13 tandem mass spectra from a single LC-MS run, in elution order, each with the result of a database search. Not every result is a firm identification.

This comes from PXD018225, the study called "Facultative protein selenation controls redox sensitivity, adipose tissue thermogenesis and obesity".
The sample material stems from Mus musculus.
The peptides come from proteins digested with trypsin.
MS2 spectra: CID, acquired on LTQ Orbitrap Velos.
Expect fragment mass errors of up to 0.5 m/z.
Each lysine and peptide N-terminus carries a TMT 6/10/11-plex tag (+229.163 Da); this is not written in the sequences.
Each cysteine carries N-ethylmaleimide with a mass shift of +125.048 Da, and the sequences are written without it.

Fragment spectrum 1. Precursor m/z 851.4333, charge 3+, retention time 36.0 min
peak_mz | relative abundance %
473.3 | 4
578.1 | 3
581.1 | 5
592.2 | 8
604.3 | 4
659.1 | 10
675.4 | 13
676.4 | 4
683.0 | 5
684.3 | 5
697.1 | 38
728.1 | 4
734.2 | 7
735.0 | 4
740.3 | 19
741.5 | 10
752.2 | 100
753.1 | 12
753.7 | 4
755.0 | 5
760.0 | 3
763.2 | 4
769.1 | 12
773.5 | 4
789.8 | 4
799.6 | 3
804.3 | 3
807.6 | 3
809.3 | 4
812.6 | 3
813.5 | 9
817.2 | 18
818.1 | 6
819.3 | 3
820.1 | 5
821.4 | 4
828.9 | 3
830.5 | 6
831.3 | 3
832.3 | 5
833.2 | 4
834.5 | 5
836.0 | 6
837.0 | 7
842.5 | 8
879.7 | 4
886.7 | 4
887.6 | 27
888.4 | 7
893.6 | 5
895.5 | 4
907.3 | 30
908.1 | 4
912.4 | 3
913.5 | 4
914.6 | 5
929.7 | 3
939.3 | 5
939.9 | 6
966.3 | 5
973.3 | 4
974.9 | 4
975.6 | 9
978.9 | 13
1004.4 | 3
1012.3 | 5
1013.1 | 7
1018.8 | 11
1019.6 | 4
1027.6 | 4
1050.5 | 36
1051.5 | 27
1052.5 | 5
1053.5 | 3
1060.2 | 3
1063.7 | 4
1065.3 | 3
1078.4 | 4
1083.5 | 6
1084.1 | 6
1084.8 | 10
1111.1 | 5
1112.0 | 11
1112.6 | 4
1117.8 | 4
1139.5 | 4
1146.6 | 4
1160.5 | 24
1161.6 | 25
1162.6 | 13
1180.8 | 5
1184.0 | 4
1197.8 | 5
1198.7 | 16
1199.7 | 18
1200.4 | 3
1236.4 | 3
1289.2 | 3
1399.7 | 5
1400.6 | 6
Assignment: TWSAPYDGERPPPEPNPLGSR (confidence 99%)
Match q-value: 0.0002
Peak annotations: [(604.3, "b3"), (659.1, "y12++"), (675.4, "b4"), (676.4, "b4 M+1"), (697.1, "b10++"), (740.3, "y7"), (741.5, "y7 M+1"), (752.2, "y14++"), (907.3, "b14++"), (1018.8, "y19++"), (1050.5, "b7"), (1051.5, "b7 M+1"), (1112.0, "y20++"), (1160.5, "y11"), (1236.4, "b9")]

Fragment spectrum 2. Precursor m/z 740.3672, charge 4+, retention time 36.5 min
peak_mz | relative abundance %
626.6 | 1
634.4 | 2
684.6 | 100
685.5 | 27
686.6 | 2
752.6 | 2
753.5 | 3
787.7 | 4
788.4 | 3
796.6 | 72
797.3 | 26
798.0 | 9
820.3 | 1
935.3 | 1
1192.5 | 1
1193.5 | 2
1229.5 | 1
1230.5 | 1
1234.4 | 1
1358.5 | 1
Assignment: RVPVSQPGMADPHQFFDDTSSAPSR (confidence 60%) or another sequence or form (confidence 40%)
Peak annotations: [(684.6, "b11++"), (796.6, "y14++"), (1229.5, "y11"), (1230.5, "y11 M+1")]

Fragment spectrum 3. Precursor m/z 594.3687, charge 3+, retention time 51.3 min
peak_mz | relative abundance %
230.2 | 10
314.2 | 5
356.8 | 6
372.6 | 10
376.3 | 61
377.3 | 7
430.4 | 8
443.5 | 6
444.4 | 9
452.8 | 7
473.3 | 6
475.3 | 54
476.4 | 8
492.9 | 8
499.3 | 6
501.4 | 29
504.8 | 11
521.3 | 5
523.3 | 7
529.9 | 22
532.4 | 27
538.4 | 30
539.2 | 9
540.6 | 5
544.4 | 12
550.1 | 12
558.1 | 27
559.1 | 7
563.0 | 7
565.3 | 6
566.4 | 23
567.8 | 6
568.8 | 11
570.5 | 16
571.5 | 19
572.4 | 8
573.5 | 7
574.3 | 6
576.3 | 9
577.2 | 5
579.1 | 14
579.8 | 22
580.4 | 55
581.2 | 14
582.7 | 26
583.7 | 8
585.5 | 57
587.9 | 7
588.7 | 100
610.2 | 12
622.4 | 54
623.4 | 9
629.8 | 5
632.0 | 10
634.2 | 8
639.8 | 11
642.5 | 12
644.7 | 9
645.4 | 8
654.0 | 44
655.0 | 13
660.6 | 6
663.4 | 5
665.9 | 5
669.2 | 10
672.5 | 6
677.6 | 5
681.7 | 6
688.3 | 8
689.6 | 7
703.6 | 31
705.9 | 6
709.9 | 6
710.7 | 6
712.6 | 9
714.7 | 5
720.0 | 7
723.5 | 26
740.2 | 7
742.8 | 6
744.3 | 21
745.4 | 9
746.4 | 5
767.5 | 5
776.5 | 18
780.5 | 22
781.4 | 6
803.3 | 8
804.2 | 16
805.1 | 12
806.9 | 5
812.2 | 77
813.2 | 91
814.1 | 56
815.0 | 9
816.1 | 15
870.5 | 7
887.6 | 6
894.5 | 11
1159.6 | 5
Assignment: LRQIFNGTFVK (confidence 99%)
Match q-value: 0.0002
Peak annotations: [(314.2, "b3++"), (376.3, "y1"), (377.3, "y1 M+1"), (444.4, "b5++"), (475.3, "y2"), (476.4, "y2 M+1"), (499.3, "b2"), (501.4, "b6++"), (529.9, "b7++"), (571.5, "b8-H2O++"), (580.4, "b8++"), (588.7, "precursor-H2O+++"), (622.4, "y3"), (623.4, "y3 M+1"), (654.0, "b9++"), (703.6, "b10++"), (720.0, "y10++"), (723.5, "y4"), (780.5, "y5"), (781.4, "y5 M+1"), (870.5, "b5-NH3"), (887.6, "b5"), (894.5, "y6"), (1159.6, "b8")]

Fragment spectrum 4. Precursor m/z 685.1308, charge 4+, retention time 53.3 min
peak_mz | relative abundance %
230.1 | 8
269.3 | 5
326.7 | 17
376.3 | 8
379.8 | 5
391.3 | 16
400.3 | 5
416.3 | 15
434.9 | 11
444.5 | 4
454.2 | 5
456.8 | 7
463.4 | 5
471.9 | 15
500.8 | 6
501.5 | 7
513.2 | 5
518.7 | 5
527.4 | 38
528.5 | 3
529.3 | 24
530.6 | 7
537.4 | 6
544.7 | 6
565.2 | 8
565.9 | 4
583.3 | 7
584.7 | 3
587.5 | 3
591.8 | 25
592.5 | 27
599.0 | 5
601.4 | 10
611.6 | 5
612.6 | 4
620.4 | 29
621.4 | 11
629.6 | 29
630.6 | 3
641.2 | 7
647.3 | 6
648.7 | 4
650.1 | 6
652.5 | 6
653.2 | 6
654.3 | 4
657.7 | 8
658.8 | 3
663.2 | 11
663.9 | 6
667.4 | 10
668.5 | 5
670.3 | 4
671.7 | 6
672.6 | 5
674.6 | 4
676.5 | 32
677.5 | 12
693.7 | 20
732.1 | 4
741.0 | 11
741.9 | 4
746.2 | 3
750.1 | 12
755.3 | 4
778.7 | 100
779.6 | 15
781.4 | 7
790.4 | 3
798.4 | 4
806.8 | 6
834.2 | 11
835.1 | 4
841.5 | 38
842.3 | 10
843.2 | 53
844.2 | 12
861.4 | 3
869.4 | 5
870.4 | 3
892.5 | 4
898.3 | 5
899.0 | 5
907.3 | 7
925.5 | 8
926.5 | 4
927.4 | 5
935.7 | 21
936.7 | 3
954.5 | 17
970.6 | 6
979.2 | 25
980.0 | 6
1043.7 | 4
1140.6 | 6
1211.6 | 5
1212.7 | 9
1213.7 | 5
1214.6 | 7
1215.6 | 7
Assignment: LGHDESGQEGLQQELELLRK (confidence 99%)
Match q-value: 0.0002
Peak annotations: [(326.7, "b4++"), (376.3, "y1"), (391.3, "b5++"), (400.3, "b2"), (434.9, "b6++"), (527.4, "b8++"), (537.4, "b3"), (591.8, "b9++"), (620.4, "b10++"), (629.6, "y8++"), (652.5, "b4"), (676.5, "b11++"), (693.7, "y9++"), (741.0, "b12++ or y10-H2O++"), (750.1, "y10++"), (778.7, "y11++"), (781.4, "b5"), (834.2, "y12-H2O++"), (843.2, "y12++"), (925.5, "b7"), (926.5, "b7 M+1"), (935.7, "y14++"), (979.2, "y15++"), (1043.7, "y16++")]

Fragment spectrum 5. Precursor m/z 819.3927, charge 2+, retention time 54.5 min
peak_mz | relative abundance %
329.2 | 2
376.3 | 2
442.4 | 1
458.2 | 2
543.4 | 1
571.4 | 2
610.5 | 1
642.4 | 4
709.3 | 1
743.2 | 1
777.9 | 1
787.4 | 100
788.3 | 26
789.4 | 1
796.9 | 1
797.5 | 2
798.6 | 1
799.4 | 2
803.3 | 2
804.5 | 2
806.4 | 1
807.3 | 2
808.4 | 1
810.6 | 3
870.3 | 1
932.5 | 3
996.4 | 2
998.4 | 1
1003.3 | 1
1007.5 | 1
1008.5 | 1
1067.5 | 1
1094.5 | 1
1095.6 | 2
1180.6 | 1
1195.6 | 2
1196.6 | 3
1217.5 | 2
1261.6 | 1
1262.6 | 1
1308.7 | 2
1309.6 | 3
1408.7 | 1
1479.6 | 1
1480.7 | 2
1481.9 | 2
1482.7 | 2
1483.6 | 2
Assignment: CLAPMMSEVM[+15.9949]R (confidence 70%) or CLAPMM[+15.9949]SEVMR (confidence 15%) or another sequence or form (confidence 15%)
Peak annotations for the leading candidate: [(642.4, "b3"), (810.6, "precursor-H2O++"), (996.4, "y8"), (1217.5, "b8")]

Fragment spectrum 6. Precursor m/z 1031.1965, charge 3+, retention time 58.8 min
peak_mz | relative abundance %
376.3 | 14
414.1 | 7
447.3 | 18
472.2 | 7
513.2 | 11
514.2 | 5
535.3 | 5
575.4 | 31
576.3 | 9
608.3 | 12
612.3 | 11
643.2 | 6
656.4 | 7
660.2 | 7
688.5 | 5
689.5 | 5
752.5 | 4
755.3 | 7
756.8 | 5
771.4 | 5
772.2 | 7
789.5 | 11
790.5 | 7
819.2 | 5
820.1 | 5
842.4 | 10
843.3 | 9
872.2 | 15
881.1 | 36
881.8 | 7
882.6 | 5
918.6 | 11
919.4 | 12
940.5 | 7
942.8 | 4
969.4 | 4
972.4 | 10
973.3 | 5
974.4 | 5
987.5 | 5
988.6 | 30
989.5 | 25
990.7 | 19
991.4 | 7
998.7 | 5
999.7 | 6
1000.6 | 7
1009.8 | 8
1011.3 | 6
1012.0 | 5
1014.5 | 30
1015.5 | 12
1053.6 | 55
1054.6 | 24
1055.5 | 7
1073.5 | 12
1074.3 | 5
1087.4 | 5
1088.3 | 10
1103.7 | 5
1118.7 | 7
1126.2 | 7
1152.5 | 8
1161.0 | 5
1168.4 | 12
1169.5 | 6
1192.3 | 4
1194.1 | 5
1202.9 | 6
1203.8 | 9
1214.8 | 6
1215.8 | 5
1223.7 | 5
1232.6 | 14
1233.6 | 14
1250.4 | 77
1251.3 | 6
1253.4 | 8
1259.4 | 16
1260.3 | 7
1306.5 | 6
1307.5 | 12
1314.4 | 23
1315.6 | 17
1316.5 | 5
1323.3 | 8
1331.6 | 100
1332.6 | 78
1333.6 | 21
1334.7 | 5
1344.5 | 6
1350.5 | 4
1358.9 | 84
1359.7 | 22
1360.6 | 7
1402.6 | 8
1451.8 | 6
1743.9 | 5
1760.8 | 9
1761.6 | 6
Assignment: VLEAEASSSEVPETDAEEAETLQAK (confidence 99%)
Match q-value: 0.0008
Peak annotations: [(376.3, "y1"), (447.3, "y2"), (575.4, "y3"), (576.3, "y3 M+1"), (688.5, "y4"), (771.4, "b5"), (789.5, "y5"), (790.5, "y5 M+1"), (842.4, "b6"), (881.1, "y14++"), (918.6, "y6"), (987.5, "b17++"), (989.5, "y7"), (990.7, "y7 M+1"), (1103.7, "b9"), (1118.7, "y8"), (1232.6, "b10"), (1250.4, "b22-H2O++"), (1259.4, "b22++"), (1323.3, "b23++"), (1331.6, "b11"), (1332.6, "b11 M+1"), (1358.9, "b24++"), (1743.9, "y14-NH3"), (1760.8, "y14"), (1761.6, "y14 M+1")]

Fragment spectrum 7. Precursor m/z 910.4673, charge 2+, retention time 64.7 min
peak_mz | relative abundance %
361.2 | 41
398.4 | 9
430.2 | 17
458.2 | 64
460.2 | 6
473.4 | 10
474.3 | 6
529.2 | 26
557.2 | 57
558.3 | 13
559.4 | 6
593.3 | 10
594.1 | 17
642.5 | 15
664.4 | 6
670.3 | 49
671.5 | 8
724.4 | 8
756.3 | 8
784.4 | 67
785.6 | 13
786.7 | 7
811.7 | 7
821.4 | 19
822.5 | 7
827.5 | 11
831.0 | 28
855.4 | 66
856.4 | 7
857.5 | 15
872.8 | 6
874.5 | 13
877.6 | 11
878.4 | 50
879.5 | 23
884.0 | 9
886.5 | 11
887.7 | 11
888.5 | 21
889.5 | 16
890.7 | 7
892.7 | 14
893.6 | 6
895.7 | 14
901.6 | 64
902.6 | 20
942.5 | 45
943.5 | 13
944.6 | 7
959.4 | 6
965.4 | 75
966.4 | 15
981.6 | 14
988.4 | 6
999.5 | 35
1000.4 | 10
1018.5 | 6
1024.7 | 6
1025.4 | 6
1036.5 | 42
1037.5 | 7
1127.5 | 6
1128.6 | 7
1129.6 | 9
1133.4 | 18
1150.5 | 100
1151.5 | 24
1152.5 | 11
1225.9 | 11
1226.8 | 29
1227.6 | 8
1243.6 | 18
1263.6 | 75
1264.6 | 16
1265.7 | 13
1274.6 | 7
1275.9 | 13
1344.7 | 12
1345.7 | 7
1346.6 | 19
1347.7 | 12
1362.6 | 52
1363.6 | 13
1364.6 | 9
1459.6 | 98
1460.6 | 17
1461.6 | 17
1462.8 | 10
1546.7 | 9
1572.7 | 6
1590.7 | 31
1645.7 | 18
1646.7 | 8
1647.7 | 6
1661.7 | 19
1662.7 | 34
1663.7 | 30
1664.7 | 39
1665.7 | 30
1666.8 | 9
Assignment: CVINASGPFTDSVR (confidence 99%)
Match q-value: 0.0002
Peak annotations: [(361.2, "y3"), (430.2, "a1"), (458.2, "b1"), (529.2, "a2"), (557.2, "b2"), (558.3, "b2 M+1"), (642.5, "a3"), (670.3, "b3"), (671.5, "b3 M+1"), (724.4, "y6"), (756.3, "a4"), (784.4, "b4"), (785.6, "b4 M+1"), (821.4, "y7"), (822.5, "y7 M+1"), (827.5, "a5"), (855.4, "b5"), (856.4, "b5 M+1"), (878.4, "y8"), (879.5, "y8 M+1"), (901.6, "precursor-H2O++"), (942.5, "b6"), (943.5, "b6 M+1"), (965.4, "y9"), (966.4, "y9 M+1"), (981.6, "b7-H2O"), (999.5, "b7"), (1000.4, "b7 M+1"), (1018.5, "y10-H2O"), (1036.5, "y10"), (1037.5, "y10 M+1"), (1133.4, "y11-NH3"), (1150.5, "y11"), (1151.5, "y11 M+1"), (1243.6, "b9"), (1263.6, "y12"), (1264.6, "y12 M+1"), (1344.7, "b10"), (1362.6, "y13"), (1363.6, "y13 M+1"), (1459.6, "b11"), (1460.6, "b11 M+1"), (1546.7, "b12"), (1645.7, "b13"), (1646.7, "b13 M+1")]

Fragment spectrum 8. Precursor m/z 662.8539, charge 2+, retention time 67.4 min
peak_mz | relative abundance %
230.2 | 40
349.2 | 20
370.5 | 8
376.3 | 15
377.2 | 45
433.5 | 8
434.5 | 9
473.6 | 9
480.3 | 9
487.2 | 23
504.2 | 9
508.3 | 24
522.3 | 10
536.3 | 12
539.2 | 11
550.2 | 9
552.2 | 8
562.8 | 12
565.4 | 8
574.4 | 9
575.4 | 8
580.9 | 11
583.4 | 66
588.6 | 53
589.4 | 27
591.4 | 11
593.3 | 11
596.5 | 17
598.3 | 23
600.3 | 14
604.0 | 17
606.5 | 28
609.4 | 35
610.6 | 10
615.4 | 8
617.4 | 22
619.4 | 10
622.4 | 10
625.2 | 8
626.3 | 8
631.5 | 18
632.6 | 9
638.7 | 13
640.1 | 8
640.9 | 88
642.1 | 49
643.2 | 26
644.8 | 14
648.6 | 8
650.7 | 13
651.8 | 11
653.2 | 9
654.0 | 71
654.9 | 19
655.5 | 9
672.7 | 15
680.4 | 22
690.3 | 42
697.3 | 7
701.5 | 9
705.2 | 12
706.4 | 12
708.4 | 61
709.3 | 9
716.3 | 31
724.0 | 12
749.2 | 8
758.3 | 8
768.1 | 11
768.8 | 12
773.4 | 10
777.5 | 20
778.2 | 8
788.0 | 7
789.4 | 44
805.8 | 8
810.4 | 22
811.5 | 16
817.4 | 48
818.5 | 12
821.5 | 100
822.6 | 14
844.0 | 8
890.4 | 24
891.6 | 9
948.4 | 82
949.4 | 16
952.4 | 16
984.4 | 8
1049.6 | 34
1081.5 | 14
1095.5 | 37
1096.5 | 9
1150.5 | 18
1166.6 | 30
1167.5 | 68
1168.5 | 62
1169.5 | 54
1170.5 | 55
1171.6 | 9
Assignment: FMTVLCTR (confidence 99%)
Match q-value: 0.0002
Peak annotations: [(349.2, "a1"), (377.2, "b1"), (480.3, "a2"), (487.2, "y3-NH3"), (504.2, "y3"), (508.3, "b2"), (591.4, "b3-H2O"), (600.3, "y4-NH3"), (609.4, "b3"), (610.6, "b3 M+1"), (617.4, "y4"), (654.0, "precursor-H2O++"), (690.3, "b4-H2O"), (708.4, "b4"), (709.3, "b4 M+1"), (716.3, "y5"), (817.4, "y6"), (818.5, "y6 M+1"), (821.5, "b5"), (822.6, "b5 M+1"), (948.4, "y7"), (949.4, "y7 M+1"), (1049.6, "b6"), (1150.5, "b7")]

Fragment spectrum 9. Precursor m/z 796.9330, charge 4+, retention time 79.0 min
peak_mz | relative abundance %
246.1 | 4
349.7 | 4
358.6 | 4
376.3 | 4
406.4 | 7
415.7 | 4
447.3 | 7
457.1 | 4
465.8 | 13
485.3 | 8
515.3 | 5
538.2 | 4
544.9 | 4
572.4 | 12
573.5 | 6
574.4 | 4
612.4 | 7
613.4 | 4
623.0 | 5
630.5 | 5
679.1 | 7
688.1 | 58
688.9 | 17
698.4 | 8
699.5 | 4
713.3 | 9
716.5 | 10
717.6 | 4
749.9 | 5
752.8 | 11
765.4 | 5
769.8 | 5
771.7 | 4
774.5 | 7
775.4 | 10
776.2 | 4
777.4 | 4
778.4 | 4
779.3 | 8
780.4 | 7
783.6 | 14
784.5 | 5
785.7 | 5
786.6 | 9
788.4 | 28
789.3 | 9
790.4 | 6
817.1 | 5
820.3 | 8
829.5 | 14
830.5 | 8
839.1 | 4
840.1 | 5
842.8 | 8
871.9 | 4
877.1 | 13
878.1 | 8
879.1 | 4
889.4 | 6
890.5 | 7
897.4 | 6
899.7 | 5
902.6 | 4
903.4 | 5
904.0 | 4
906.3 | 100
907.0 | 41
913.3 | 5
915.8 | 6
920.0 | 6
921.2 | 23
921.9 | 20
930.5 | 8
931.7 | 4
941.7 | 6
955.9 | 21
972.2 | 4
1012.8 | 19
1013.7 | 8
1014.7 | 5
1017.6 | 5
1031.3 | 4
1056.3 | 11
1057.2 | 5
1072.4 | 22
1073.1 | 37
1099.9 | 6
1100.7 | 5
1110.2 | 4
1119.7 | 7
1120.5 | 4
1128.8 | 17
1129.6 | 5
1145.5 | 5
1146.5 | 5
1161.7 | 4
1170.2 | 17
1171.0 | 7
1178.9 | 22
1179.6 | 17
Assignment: SVVNSITGSSNVGDTLPTGQLSNIPWRR (confidence 99%)
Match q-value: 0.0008
Peak annotations: [(465.8, "b7++"), (515.3, "b3"), (688.1, "b12++"), (698.4, "b5-H2O"), (699.5, "b5-H2O M+1"), (716.5, "b5"), (717.6, "b5 M+1"), (752.8, "y21+++"), (820.3, "y14++"), (829.5, "b6"), (830.5, "b6 M+1"), (906.3, "y16++"), (930.5, "b7"), (931.7, "b7 M+1"), (955.9, "y17++"), (1012.8, "y18++"), (1056.3, "y19++"), (1073.1, "b20++"), (1161.7, "b10"), (1178.9, "y22++")]

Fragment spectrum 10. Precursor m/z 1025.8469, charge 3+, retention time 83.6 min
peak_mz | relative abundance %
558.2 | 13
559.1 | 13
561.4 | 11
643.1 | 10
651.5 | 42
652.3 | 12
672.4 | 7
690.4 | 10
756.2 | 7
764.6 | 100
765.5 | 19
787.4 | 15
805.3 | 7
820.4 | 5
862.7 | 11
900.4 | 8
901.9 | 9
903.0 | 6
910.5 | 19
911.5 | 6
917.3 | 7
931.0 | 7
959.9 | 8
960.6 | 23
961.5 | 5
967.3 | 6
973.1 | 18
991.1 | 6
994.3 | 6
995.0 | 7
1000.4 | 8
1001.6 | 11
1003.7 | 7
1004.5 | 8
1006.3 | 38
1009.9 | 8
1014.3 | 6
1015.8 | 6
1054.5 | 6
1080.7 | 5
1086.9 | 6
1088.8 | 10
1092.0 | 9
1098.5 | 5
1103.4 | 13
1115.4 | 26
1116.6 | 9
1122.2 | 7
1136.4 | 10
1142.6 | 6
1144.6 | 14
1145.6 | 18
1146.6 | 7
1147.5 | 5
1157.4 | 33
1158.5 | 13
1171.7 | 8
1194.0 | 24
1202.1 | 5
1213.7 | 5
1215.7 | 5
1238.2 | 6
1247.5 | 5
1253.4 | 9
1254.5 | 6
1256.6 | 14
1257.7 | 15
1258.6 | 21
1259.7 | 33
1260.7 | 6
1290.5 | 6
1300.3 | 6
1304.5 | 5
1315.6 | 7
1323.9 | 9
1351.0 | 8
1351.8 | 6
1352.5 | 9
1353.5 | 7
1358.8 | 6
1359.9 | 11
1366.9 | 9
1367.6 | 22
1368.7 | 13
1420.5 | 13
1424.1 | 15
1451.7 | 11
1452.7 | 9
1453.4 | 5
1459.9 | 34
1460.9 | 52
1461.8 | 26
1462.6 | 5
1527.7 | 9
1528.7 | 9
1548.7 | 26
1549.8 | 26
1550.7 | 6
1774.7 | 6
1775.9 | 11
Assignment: LSECLQEVYEPEWPGRDEANK (confidence 99%)
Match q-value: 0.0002
Peak annotations: [(559.1, "b3"), (561.4, "y3"), (651.5, "y9++"), (672.4, "y4-H2O"), (690.4, "y4"), (764.6, "y11++"), (787.4, "b4 or y5-H2O"), (805.3, "y5"), (900.4, "b5"), (910.5, "y13++"), (959.9, "y14++"), (1088.8, "y16++"), (1098.5, "y8-NH3"), (1115.4, "y8"), (1157.4, "b7"), (1158.5, "b7 M+1"), (1194.0, "b17++"), (1256.6, "b8"), (1323.9, "y19++"), (1351.0, "b20++"), (1367.6, "y20++"), (1527.7, "y11"), (1528.7, "y11 M+1"), (1548.7, "b10"), (1549.8, "b10 M+1"), (1774.7, "b12")]

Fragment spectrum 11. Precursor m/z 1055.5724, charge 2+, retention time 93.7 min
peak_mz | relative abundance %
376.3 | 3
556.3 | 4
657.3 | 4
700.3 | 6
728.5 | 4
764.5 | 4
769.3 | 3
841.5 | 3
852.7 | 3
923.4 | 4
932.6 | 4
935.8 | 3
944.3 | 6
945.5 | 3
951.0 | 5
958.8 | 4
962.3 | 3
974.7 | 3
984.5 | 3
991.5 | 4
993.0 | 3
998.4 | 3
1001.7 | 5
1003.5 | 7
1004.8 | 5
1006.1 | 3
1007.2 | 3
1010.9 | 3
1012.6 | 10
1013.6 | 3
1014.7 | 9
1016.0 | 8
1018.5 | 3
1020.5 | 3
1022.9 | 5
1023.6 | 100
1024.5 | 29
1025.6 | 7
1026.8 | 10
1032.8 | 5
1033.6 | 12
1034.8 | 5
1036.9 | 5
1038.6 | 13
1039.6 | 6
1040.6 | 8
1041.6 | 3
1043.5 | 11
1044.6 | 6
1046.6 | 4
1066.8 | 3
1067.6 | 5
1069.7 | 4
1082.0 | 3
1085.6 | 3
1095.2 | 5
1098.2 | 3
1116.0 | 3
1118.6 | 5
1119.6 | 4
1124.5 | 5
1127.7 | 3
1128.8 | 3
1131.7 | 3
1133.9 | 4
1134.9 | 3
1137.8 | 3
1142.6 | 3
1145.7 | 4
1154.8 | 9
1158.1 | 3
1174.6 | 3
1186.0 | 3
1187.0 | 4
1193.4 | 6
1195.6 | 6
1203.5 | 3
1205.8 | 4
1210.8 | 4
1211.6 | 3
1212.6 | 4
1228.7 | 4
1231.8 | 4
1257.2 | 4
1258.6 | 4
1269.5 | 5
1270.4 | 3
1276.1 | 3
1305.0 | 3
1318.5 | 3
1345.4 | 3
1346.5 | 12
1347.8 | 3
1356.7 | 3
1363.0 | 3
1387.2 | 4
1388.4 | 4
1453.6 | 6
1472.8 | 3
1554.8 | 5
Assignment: NLVTALSDMGDM[+15.9949]LQK (confidence 90%)
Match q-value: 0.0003
Peak annotations: [(376.3, "y1"), (556.3, "b3"), (657.3, "b4"), (700.3, "a5"), (728.5, "b5"), (764.5, "y4"), (841.5, "b6"), (1043.5, "b8"), (1044.6, "b8 M+1"), (1067.6, "y7"), (1174.6, "b9"), (1269.5, "y9"), (1270.4, "y9 M+1"), (1346.5, "b11"), (1453.6, "y11"), (1554.8, "y12")]

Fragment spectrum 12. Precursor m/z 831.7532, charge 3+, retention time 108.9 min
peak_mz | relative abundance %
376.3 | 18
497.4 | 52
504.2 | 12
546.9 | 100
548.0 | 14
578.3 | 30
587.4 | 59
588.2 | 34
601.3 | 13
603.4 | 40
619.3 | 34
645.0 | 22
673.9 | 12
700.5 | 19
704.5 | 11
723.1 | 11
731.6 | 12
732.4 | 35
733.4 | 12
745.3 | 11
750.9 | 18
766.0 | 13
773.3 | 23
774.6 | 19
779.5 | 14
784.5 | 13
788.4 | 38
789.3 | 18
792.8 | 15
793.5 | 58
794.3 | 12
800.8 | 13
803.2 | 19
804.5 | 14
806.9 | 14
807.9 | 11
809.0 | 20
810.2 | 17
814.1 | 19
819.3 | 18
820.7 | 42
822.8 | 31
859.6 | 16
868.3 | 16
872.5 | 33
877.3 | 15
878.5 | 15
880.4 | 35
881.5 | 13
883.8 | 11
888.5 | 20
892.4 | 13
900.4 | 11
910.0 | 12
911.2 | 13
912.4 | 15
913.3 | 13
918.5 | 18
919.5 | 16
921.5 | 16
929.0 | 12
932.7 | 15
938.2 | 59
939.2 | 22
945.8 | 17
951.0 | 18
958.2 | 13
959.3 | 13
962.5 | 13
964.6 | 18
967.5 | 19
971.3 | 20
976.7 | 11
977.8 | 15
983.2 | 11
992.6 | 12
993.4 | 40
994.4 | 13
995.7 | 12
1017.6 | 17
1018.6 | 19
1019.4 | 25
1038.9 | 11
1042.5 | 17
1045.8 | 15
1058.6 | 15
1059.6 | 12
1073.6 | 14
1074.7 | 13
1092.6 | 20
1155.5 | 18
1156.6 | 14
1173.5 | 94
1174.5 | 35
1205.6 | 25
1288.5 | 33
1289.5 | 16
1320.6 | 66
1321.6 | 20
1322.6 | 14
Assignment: EASFSELVLDPGTSVIDTCR (confidence 99%)
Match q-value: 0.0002
Peak annotations: [(504.2, "y3"), (587.4, "y10++"), (619.3, "y4"), (732.4, "y5"), (733.4, "y5 M+1"), (750.9, "y13++"), (788.4, "b13++"), (822.8, "b14-H2O++"), (880.4, "b6"), (900.4, "y7-H2O"), (918.5, "y7"), (938.2, "b16++"), (993.4, "b7"), (994.4, "b7 M+1"), (995.7, "b17++"), (1019.4, "y8"), (1092.6, "b8"), (1173.5, "y10"), (1174.5, "y10 M+1"), (1205.6, "b9"), (1288.5, "y11"), (1289.5, "y11 M+1"), (1320.6, "b10"), (1321.6, "b10 M+1")]

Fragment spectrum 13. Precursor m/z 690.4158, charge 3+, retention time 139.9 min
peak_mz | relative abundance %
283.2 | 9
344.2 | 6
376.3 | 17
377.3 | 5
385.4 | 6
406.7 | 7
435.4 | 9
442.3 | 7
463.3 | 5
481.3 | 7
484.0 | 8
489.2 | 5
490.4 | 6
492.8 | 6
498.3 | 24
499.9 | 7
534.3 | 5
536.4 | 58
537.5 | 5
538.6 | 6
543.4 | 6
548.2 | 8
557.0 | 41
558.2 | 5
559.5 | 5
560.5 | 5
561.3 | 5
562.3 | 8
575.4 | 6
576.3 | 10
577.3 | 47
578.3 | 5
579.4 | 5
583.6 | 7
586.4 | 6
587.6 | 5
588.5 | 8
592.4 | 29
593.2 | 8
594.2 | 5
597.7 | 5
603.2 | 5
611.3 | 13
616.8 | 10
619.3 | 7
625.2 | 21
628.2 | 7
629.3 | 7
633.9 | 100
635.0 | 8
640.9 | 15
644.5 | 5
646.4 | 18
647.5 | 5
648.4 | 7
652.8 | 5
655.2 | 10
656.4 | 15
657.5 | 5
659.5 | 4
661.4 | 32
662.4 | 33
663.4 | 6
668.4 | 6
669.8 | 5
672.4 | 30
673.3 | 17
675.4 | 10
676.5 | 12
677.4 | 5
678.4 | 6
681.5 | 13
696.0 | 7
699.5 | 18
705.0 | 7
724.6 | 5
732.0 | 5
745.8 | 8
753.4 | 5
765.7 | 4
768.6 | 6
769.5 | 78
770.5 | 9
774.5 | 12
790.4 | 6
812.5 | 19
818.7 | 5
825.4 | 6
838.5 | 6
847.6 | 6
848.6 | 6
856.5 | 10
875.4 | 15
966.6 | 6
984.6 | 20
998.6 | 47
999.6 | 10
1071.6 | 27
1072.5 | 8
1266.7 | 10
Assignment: TVVGILGEPVTLPLEFR (confidence 99%)
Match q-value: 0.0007
Peak annotations: [(435.4, "b7++"), (536.4, "y9++"), (548.2, "b9++"), (586.4, "b4"), (648.4, "b11++"), (661.4, "y5"), (681.5, "b5-H2O"), (699.5, "b5"), (753.4, "b13++"), (774.5, "y6"), (812.5, "b6"), (875.4, "y7"), (998.6, "b8"), (999.6, "b8 M+1"), (1071.6, "y9"), (1072.5, "y9 M+1")]